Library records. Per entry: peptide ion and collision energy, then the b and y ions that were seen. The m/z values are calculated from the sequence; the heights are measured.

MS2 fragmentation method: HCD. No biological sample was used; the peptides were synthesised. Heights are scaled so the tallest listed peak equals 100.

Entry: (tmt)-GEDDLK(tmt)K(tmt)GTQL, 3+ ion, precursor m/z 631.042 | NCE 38
132.102,2.0% y1
260.160,2.0% y2
287.192,5.0% b1
388.247,3.0% y5++
416.234,9.0% b2
531.261,38.0% b3
558.819,11.0% b6++
566.876,14.0% y6++
623.418,100.0% y7++
646.288,72.0% b4
680.932,35.0% y8++
737.448,3.0% b7++
738.445,10.0% y9++
759.372,4.0% b5
765.958,3.0% b8++
775.488,8.0% y5
802.967,16.0% y10++
1116.630,2.0% b6

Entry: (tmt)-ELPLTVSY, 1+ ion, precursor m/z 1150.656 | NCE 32
269.113,4.0% y2
359.213,87.0% b1
469.229,1.0% y4
472.297,100.0% b2
569.350,18.0% b3
679.366,6.0% y6
682.434,28.0% b4
783.481,29.0% b5
792.450,1.0% y7
882.550,10.0% b6
969.582,2.0% b7

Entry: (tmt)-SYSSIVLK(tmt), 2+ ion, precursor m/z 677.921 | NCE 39
317.202,68.0% b1
376.276,100.0% y1
480.266,32.0% b2
489.360,73.0% y2
567.298,31.0% b3
588.428,57.0% y3
654.330,64.0% b4
701.512,14.0% y4
767.414,61.0% b5
788.544,16.0% y5
866.482,51.0% b6
875.576,18.0% y6
979.566,18.0% b7
1038.640,12.0% y7

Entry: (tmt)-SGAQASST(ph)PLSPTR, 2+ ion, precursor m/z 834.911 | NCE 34
175.119,7.0% y1
317.202,6.0% b1
373.219,25.0% y3
374.224,6.0% b2
445.261,7.0% b3
460.251,20.0% y4
573.319,10.0% b4
644.357,9.0% b5
670.388,100.0% y6
731.389,9.0% b6
818.421,5.0% b7
1209.571,3.0% b10

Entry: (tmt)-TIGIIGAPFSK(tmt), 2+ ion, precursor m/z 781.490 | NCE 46
331.218,70.0% b1
376.276,21.0% y1
444.302,26.0% b2
463.308,27.0% y2
501.323,100.0% b3
610.376,7.0% y3
614.407,41.0% b4
707.429,43.0% y4
727.492,12.0% b5
778.466,5.0% y5
784.513,21.0% b6
835.488,11.0% y6
855.550,5.0% b7
948.572,4.0% y7

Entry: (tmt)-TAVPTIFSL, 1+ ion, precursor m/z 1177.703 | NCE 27
331.218,4.0% b1
402.255,16.0% b2
501.323,100.0% b3
598.376,1.0% b4
677.387,19.0% y6
699.424,11.0% b5
776.455,2.0% y7
812.508,26.0% b6
959.576,19.0% b7
1046.608,10.0% b8

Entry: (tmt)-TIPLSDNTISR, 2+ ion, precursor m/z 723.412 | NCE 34
175.119,25.0% y1
262.151,6.0% y2
331.218,86.0% b1
375.235,4.0% y3
444.302,100.0% b2
476.283,4.0% y4
501.764,5.0% y9++
541.355,2.0% b3
558.306,1.0% y10++
590.326,97.0% y5
654.439,14.0% b4
705.353,10.0% y6
741.471,8.0% b5
792.385,7.0% y7
856.498,33.0% b6
905.469,4.0% y8
970.541,4.0% b7
1002.521,83.0% y9
1071.588,8.0% b8
1115.605,14.0% y10
1184.672,2.0% b9
1271.704,6.0% b10

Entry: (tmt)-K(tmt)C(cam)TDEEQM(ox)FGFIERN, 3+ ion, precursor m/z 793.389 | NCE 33
133.061,4.0% y1
289.162,13.0% y2
294.218,5.0% b1++
374.233,5.0% b2++
418.204,9.0% y3
424.757,6.0% b3++
482.270,100.0% b4++
531.289,8.0% y4
546.792,28.0% b5++
587.428,7.0% b1
611.313,46.0% b6++
675.342,69.0% b7++
678.357,7.0% y5
735.378,29.0% y6
748.860,17.0% b8++
822.394,4.0% b9++
850.905,11.0% b10++
882.447,22.0% y7
924.439,7.0% b11++
963.533,6.0% b4
1029.482,5.0% y8
1092.576,3.0% b5
1221.619,6.0% b6

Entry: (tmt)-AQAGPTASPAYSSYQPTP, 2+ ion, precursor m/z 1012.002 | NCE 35
116.071,23.0% y1
217.118,22.0% y2
301.207,9.0% b1
314.171,38.0% y3
429.266,22.0% b2
442.230,3.0% y4
500.303,23.0% b3
557.324,25.0% b4
755.425,25.0% b6
826.462,59.0% b7
913.494,100.0% b8
1081.584,31.0% b10
1244.647,15.0% b11
1331.679,7.0% b12
1418.711,8.0% b13
1581.775,5.0% b14
1709.833,6.0% b15

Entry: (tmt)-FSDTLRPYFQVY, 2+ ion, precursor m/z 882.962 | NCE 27
182.081,3.0% y1
281.150,3.0% y2
377.239,11.0% b1
409.208,2.0% y3
464.271,4.0% b2
475.269,5.0% b6++
579.298,51.0% b3
605.327,3.0% b8++
678.861,7.0% b9++
680.345,4.0% b4
742.890,53.0% b10++
792.425,100.0% b11++
793.429,7.0% b5
816.393,10.0% y6
949.530,17.0% b6
972.494,3.0% y7
1085.578,4.0% y8
1186.625,47.0% y9
1301.652,3.0% y10
1356.715,5.0% b9
1388.684,15.0% y11
1484.774,4.0% b10

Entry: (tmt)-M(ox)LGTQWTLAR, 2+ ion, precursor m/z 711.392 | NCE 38
175.119,100.0% y1
246.156,12.0% y2
359.240,15.0% y3
377.206,20.0% b1
460.288,10.0% y4
490.290,4.0% b2
547.311,4.0% b3
646.367,10.0% y5
648.359,8.0% b4
774.426,21.0% y6
776.417,14.0% b5
875.473,8.0% y7
932.495,34.0% y8
962.497,2.0% b6
1045.579,28.0% y9
1063.544,3.0% b7